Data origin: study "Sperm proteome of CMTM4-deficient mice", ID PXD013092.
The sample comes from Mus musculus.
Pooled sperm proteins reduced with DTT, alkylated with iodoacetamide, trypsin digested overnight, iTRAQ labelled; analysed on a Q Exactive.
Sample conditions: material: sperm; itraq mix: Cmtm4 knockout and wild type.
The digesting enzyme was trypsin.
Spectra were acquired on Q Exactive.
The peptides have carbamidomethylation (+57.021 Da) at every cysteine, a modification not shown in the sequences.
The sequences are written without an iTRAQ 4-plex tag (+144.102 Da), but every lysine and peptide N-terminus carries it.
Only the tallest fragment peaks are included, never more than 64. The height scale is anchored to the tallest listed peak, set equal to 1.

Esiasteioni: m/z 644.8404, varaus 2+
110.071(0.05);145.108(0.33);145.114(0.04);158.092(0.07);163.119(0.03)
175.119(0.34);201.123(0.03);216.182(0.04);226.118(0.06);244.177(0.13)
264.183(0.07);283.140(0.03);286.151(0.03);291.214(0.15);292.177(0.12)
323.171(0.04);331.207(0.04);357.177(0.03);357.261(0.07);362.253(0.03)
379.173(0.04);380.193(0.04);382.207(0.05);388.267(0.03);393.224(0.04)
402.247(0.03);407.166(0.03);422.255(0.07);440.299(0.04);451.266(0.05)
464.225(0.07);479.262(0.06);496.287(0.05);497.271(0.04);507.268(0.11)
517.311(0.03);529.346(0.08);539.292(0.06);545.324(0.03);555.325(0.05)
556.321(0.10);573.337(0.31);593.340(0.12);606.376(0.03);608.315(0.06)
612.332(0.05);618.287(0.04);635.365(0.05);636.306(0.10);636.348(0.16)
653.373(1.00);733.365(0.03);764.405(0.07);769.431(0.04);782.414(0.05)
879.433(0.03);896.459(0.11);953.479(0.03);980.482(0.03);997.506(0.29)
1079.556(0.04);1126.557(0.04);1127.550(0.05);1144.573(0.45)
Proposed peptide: FTNEPPQGVR
Est. probability: 99%
Mods: only the fixed ones | Mass error: -2.4 ppm | Share of listed intensity explained: 58% | Cleavages seen: 7 of 9 | From protein: Dynein axonemal heavy chain 8 (Dnah8, Q91XQ0) | Residues: 4255-4264 | Protein's organism: Mus musculus | Precursor neutral mass: 1287.666 Da
Identified fragments: 145.108 = intact tag | 158.092 = y1-17 | 175.119 = y1 | 226.118 = internal PQ | 264.183 = a1 | 283.140 = internal PQG | 292.177 = b1 | 323.171 = internal PPQ | 331.207 = y3 | 380.193 = internal PPQG | 382.207 = internal PQGV | 393.224 = b2 | 479.262 = internal PPQGV | 507.268 = b3 | 539.292 = y5-17 | 556.321 = y5 | 608.315 = a4 | 636.306 = b4 | 636.348 = y6-17 | 653.373 = y6 | 733.365 = b5 | 764.405 = y7-18 | 782.414 = y7 | 879.433 = y8-17 | 896.459 = y8 | 980.482 = y9-17 | 997.506 = y9